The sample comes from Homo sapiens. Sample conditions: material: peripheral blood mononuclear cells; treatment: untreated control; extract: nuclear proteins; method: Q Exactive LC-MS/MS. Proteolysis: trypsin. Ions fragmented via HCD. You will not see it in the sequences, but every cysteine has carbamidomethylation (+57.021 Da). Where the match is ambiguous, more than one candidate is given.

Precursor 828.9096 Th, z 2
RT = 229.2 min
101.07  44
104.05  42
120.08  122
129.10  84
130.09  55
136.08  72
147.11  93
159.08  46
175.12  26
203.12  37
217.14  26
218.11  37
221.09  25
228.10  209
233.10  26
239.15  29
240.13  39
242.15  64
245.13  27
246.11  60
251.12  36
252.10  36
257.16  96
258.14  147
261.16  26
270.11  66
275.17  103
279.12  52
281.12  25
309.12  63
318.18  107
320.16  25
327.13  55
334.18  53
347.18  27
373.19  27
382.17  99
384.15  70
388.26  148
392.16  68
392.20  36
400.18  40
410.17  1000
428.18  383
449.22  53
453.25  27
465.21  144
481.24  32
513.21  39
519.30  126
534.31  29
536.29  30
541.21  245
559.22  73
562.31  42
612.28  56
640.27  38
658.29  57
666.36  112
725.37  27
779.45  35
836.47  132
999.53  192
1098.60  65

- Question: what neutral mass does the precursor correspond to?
  Computed: 1655.805 Da. Method: (m/z − 1.00728) × 2.

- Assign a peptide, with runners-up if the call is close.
  (pyro)-QASGTMVYGLFMLQK
Match confidence: 0.99

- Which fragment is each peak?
  immonium Q at 101.07 | immonium M at 104.05 | immonium F at 120.08 | y1-H2O at 129.10 | y1-NH3 at 130.09 | immonium Y at 136.08 | y1 at 147.11 | int AS at 159.08 | int ML-CO at 217.14 | int YG at 221.09 | int SGT-H2O at 228.10 | int TM at 233.10 | int LQ at 242.15 | int ML at 245.13 | int SGT at 246.11 | int FM-CO at 251.12 | b3-H2O at 252.10 | y2-H2O at 257.16 | y2-NH3 at 258.14 | int LF at 261.16 | b3 at 270.11 | y2 at 275.17 | int FM at 279.12 | b4-H2O at 309.12 | int GLF at 318.18 | int VYG at 320.16 | b4 at 327.13 | int YGL at 334.18 | y3 at 388.26 | int LFM at 392.20 | a5 at 400.18 | b5-H2O at 410.17 | b5 at 428.18 | int GLFM at 449.22 | int YGLF at 481.24 | y4 at 519.30 | b6-H2O at 541.21 | b6 at 559.22 | b7-H2O at 640.27 | b7 at 658.29 | y5 at 666.36 | y6 at 779.45 | y7 at 836.47 | y8 at 999.53 | y9 at 1098.60

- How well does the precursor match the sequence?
  The calculated m/z is 828.9098, so the error is -0.3 ppm.

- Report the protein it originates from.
  Myeloid cell nuclear differentiation antigen (MNDA, P41218), residues 315 to 329.

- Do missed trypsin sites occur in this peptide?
  None were missed.